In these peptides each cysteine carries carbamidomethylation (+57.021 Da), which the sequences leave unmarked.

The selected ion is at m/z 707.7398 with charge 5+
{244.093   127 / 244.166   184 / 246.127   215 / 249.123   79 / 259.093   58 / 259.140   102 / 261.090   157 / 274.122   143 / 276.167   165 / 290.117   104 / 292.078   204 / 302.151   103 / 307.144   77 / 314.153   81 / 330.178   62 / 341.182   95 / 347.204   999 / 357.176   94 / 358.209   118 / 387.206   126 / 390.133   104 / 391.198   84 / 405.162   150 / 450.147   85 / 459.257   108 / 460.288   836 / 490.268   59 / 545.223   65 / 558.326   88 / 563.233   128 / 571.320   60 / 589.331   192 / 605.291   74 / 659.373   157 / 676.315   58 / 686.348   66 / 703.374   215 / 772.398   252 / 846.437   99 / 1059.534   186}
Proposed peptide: SAMCLIMEEMGLVVEAHHHEVATAGQNEIATR, 90%
Theoretical neutral mass: 3533.6524 Da | Matched intensity: 73% | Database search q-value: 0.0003 | Precursor neutral mass: 3533.663 Da | Order not fixed by the main ion series: S1-M3, M7-Q26, T31-R32
Identified fragments:
{244.093   127 internal-NE / 244.166   184 unassigned / 246.127   215 internal-CL-CO / 249.123   79 unassigned / 259.093   58 internal-EE / 259.140   102 y2-NH3 / 261.090   157 internal-ME / 274.122   143 internal-CL / 276.167   165 y2 / 290.117   104 b3 / 292.078   204 internal-MC / 302.151   103 internal-MGL / 307.144   77 unassigned / 314.153   81 unassigned / 330.178   62 y3-NH3 / 341.182   95 unassigned / 347.204   999 y3 / 357.176   94 internal-NEI / 358.209   118 unassigned / 387.206   126 internal-CLI / 390.133   104 internal-MEE / 391.198   84 unassigned / 405.162   150 internal-MCL / 450.147   85 b4 / 459.257   108 unassigned / 460.288   836 y4 / 490.268   59 unassigned / 545.223   65 b5-H2O / 558.326   88 unassigned / 563.233   128 b5 / 571.320   60 y5-H2O / 589.331   192 y5 / 605.291   74 unassigned / 659.373   157 unassigned / 676.315   58 b6 / 686.348   66 y6-NH3 / 703.374   215 y6 / 772.398   252 unassigned / 846.437   99 unassigned / 1059.534   186 unassigned}

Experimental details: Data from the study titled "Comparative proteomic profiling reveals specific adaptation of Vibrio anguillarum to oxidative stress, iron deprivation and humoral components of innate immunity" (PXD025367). Sample source (organism): Vibrio anguillarum. Proteolysis: trypsin. The fragmentation method was HCD, and the measurements were made on Q Exactive.